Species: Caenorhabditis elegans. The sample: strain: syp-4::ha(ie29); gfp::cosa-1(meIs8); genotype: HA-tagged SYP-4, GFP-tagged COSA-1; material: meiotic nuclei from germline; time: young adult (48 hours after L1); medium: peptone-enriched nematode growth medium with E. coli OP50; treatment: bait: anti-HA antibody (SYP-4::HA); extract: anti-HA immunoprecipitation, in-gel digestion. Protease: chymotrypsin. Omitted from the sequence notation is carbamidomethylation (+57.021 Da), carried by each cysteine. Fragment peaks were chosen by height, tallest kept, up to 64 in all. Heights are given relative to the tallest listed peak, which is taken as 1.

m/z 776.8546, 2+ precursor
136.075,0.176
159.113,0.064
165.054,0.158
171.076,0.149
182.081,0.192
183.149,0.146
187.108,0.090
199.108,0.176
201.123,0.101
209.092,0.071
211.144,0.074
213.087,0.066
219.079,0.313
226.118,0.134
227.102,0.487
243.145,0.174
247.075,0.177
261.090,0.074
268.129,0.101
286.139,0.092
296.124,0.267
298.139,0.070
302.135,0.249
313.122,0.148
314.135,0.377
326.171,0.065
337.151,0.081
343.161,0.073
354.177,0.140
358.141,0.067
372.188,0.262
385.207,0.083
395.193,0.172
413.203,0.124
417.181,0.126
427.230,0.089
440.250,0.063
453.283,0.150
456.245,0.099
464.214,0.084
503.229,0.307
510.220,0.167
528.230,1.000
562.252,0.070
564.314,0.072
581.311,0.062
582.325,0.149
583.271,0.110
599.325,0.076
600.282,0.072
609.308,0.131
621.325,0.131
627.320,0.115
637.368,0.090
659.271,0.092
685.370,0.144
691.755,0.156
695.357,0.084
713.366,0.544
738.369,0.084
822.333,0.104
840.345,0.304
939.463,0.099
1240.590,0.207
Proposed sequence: NKEMPIPESVDMY
How sure: confident
Other possibilities: nothing close
Modified residues: none
Chemical formula: C67H105N15O23S2
Mass error: -0.2 ppm
Intensity explained: 52%
Cleavages seen: 8 of 12
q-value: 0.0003
Residues the ladder does not order: N1-K2, P7-E8, S9-D11
What each peak is:
136.075,0.176 "Y immonium"
159.113,0.064 "unassigned"
165.054,0.158 "unassigned"
171.076,0.149 "unassigned"
182.081,0.192 "y(1)"
183.149,0.146 "unassigned"
187.108,0.090 "unassigned"
199.108,0.176 "unassigned"
201.123,0.101 "unassigned"
209.092,0.071 "unassigned"
211.144,0.074 "unassigned"
213.087,0.066 "unassigned"
219.079,0.313 "unassigned"
226.118,0.134 "b(2)-NH3"
227.102,0.487 "unassigned"
243.145,0.174 "b(2)"
247.075,0.177 "unassigned"
261.090,0.074 "unassigned"
268.129,0.101 "unassigned"
286.139,0.092 "unassigned"
296.124,0.267 "int. PES-H2O"
298.139,0.070 "unassigned"
302.135,0.249 "int. SVD"
313.122,0.148 "y(2)"
314.135,0.377 "int. PES"
326.171,0.065 "unassigned"
337.151,0.081 "unassigned"
343.161,0.073 "unassigned"
354.177,0.140 "b(3)-H2O"
358.141,0.067 "int. EMP"
372.188,0.262 "b(3)"
385.207,0.083 "unassigned"
395.193,0.172 "unassigned"
413.203,0.124 "int. PESV"
417.181,0.126 "unassigned"
427.230,0.089 "unassigned"
440.250,0.063 "unassigned"
453.283,0.150 "unassigned"
456.245,0.099 "unassigned"
464.214,0.084 "unassigned"
503.229,0.307 "b(4)"
510.220,0.167 "unassigned"
528.230,1.000 "int. PESVD"
562.252,0.070 "unassigned"
564.314,0.072 "unassigned"
581.311,0.062 "unassigned"
582.325,0.149 "unassigned"
583.271,0.110 "unassigned"
599.325,0.076 "unassigned"
600.282,0.072 "b(5)"
609.308,0.131 "unassigned"
621.325,0.131 "unassigned"
627.320,0.115 "unassigned"
637.368,0.090 "unassigned"
659.271,0.092 "int. PESVDM"
685.370,0.144 "a(6)"
691.755,0.156 "unassigned"
695.357,0.084 "b(6)-H2O"
713.366,0.544 "b(6)"
738.369,0.084 "unassigned"
822.333,0.104 "y(7)-H2O"
840.345,0.304 "y(7)"
939.463,0.099 "b(8)"
1240.590,0.207 "b(11)"